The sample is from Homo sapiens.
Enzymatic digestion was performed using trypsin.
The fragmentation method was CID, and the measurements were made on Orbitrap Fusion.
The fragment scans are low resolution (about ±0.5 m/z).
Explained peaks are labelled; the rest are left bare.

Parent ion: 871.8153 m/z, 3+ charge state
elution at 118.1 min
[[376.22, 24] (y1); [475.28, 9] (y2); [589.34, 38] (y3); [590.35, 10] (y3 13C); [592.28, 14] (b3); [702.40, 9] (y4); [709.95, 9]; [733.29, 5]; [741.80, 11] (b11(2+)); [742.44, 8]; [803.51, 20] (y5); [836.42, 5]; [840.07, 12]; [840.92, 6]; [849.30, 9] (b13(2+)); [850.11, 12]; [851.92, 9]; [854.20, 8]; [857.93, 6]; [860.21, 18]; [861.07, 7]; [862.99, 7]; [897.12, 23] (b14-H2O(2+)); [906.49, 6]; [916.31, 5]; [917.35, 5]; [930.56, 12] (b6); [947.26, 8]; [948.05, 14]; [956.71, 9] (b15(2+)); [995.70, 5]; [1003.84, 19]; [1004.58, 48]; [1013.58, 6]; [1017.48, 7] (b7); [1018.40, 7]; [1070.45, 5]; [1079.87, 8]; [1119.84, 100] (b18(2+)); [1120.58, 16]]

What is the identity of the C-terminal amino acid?
Lysine, written K.

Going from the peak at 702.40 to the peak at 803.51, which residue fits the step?
For a gap of 101.11, the match is threonine (T), with residue mass 101.05.

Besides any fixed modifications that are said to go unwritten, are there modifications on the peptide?
Yes. The peptide carries the following: a TMT 6/10/11-plex tag on the N-terminus and a TMT 6/10/11-plex tag on K19.

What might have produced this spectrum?
* (tmt)-AYQPQISSTNYNTLTLNVK(tmt) [99%]

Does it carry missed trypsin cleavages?
It has none.